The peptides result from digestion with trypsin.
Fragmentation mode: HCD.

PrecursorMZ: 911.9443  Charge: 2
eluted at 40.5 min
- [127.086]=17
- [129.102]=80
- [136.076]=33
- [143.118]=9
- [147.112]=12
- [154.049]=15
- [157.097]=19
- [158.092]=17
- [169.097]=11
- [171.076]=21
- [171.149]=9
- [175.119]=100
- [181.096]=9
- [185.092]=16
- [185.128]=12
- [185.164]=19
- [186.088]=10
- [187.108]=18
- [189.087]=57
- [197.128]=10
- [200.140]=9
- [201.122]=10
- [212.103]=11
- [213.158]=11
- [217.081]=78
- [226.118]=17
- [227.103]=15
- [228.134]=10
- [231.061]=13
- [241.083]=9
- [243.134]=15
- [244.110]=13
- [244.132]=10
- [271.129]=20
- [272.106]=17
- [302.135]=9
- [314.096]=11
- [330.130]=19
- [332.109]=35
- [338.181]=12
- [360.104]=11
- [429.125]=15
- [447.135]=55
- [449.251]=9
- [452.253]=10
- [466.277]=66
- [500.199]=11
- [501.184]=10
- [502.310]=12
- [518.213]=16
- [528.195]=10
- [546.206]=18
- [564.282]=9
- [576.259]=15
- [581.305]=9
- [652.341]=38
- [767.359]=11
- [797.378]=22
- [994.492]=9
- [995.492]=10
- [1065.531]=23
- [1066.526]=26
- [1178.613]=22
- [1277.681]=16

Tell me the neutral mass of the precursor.
1821.874 Da. Working: subtract the proton mass 1.00728 from the m/z, then multiply by 2.

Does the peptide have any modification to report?
None.

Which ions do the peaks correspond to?
136.076 = immonium Y, 158.092 = y1-NH3, 175.119 = y1, 185.128 = internal IA, 185.164 = internal VI-CO, 186.088 = internal AN, 189.087 = a2, 200.140 = internal NL-CO, 213.158 = internal VI, 217.081 = b2, 228.134 = internal NL, 231.061 = internal DD, 314.096 = b3-H2O, 330.130 = internal DDV, 332.109 = b3, 338.181 = y2, 360.104 = internal EDD, 429.125 = b4-H2O, 447.135 = b4, 449.251 = y3-NH3, 466.277 = y3, 518.213 = a5, 528.195 = b5-H2O, 546.206 = b5, 564.282 = y4-NH3, 581.305 = y4, 652.341 = y5, 994.492 = y8, 995.492 = y8 iso1, 1065.531 = y9, 1066.526 = y9 iso1, 1178.613 = y10, 1277.681 = y11

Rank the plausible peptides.
SEDDVVIANLDADKYR
Estimated probability: 99%
Alternative assignments: none in contention